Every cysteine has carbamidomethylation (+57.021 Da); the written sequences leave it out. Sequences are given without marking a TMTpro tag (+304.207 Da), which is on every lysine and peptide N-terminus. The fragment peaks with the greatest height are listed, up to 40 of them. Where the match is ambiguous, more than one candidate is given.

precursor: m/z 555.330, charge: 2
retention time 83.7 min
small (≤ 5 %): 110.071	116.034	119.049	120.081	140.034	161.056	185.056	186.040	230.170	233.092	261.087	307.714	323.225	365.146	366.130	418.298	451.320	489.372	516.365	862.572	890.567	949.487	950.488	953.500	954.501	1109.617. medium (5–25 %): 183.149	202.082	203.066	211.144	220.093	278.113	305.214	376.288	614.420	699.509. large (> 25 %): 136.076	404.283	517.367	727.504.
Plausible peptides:
  VIPLYNS - 0.98
Modified residues: only the fixed ones
Matched intensity: 86%
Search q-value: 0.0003
Source protein: Mitochondrial ubiquitin ligase activator of NFKB 1 (Mul1, A6ITH8)
Species: Rattus norvegicus
Peaks accounted for: {"220.09": "y2", "404.28": "b1", "517.37": "b2", "614.42": "b3", "727.50": "b4", "890.57": "b5", "202.08": "y2-H2O", "203.07": "y2-NH3", "365.15": "y3-H2O", "366.13": "y3-NH3", "376.29": "a1", "489.37": "a2", "699.51": "a4", "862.57": "a5", "183.15": "int IP-CO", "211.14": "int IP", "278.11": "int YN", "136.08": "imm(Y)", "305.21": "tag ion"}

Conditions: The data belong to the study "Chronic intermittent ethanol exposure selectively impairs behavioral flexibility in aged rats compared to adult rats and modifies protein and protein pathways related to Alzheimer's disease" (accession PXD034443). This one is from Rattus norvegicus. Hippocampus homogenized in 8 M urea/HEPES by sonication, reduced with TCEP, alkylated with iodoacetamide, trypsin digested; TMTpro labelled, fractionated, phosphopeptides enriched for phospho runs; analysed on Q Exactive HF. Recorded for this sample: material: hippocampus; time: aged (70 weeks old at start); tmt mix: ethanol gavage and water gavage rats; fraction: 12. Protease used: trypsin. Which instrument? Q Exactive HF.